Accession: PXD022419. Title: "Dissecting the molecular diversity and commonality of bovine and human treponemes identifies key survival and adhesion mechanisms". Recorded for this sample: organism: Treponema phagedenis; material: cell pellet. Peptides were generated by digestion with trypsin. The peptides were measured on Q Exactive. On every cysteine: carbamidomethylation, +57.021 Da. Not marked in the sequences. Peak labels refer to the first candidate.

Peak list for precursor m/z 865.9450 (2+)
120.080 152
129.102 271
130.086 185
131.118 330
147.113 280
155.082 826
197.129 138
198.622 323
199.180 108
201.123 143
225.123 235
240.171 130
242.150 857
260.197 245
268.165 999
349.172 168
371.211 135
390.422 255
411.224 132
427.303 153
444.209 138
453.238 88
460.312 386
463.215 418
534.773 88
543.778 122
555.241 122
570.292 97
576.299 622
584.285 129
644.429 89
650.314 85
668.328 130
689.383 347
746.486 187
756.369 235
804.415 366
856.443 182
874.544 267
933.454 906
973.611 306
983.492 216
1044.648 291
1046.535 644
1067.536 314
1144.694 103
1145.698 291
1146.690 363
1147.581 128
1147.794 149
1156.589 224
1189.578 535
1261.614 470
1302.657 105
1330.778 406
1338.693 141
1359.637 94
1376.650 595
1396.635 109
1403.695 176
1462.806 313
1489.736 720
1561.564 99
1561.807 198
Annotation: 147.11 (y1 +K) | 349.17 (y3 +SD) | 463.22 (y4 +N) | 576.30 (y5 +L) | 689.38 (y6 +I) | 804.42 (y7 +D) | 933.45 (y8 +E) | 1046.54 (y9 +I) | 1147.58 (y10 +T) | 1376.65 (y12 +DN) | 1489.74 (y13 +L) | 242.15 (b2 +LQ) | 129.10 (y1-H2O) | 130.09 (y1-NH3) | 1359.64 (y12-NH3) | 225.12 (b2-NH3) | 453.24 (b4-NH3) | 668.33 (b6-NH3) | 444.21 (internal-LDNT)
Interpretation: LQLDNTIEDILNSDK
Chance of being right: 0.99
Close rivals: none found
Modifications: none
Monoisotopic mass: 1729.8734 Da
Error: +1.2 ppm
Bonds covered: 11 of 14
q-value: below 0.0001
Measured neutral mass: 1729.875 Da
Order not fixed by the main ion series: L1-Q2, D4-N5, S13-D14